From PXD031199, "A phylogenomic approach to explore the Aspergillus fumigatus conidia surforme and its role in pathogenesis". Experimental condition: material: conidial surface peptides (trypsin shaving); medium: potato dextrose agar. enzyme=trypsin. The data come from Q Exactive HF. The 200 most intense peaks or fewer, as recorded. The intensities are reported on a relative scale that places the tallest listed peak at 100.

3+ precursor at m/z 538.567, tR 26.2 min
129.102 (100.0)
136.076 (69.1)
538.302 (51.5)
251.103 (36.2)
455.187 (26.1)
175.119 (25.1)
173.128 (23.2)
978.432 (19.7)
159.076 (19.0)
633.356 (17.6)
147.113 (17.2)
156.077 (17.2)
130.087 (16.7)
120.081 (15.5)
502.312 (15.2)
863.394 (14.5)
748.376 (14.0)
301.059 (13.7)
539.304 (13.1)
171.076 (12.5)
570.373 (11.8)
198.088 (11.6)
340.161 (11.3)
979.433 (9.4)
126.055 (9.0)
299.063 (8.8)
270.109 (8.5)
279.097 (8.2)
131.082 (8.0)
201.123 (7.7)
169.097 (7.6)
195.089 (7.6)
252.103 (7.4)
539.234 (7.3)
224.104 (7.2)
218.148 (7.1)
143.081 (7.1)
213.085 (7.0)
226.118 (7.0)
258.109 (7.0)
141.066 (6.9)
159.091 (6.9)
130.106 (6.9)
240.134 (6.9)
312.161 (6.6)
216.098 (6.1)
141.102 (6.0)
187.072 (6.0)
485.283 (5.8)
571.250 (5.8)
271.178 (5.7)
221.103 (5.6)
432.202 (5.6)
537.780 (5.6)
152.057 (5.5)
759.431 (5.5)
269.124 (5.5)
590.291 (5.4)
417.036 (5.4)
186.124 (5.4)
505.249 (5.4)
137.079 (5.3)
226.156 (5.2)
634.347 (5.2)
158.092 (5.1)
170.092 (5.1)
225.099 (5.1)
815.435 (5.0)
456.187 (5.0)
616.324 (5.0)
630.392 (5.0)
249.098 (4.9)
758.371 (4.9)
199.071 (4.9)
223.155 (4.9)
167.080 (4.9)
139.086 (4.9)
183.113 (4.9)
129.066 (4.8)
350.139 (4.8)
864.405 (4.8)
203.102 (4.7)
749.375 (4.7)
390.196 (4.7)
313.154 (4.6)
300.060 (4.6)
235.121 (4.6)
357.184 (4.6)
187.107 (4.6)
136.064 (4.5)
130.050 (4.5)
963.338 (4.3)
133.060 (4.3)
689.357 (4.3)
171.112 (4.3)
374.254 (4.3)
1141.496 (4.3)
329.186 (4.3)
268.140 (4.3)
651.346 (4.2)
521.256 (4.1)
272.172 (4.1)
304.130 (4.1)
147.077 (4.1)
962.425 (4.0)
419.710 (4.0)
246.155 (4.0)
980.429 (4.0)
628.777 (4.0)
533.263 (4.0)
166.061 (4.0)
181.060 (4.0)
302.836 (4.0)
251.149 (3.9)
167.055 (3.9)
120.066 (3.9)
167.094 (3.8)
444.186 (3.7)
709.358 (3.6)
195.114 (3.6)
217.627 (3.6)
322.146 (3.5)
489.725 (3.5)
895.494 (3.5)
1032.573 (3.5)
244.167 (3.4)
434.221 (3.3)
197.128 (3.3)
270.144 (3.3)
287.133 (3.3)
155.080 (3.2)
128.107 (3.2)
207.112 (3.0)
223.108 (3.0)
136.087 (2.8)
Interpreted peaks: y1 = 147.113, y2 = 218.148, y3 = 374.254, y4 = 502.312, y5 = 633.356, y6 = 748.376, y7 = 863.394, y7 2+ = 432.202, y8 = 978.432, y8 2+ = 489.725, y9 = 1141.496, y9 2+ = 571.250, y10 2+ = 628.777, b2 = 216.098, b3 = 287.133, y1-H2O = 129.102, y1-NH3 = 130.087, y2-NH3 = 201.123, y4-NH3 = 485.283, y5-NH3 = 616.324, b2-H2O = 198.088, b2-NH3 = 199.071, b3-H2O = 269.124, b3-NH3 = 270.109, b4-H2O = 340.161, b5-H2O = 455.187, b9-H2O = 963.338, internal AAD = 258.109, immonium Y = 136.076, y1-H2O 13C = 130.106, immonium Y 13C = 137.079, b5-H2O 13C = 456.187, y6 13C = 749.375, y7 13C = 864.405, y8 13C = 979.433, y8 13C2 = 980.429
Candidate peptides:
1. QSAADYDDDMQRAK [near certain]
Mods: none
Theoretical neutral mass: 1612.6787 Da
Bonds covered: 12 of 13
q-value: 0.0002
Neutral mass: 1612.679 Da
Residues whose order the peaks leave open: Q1-S2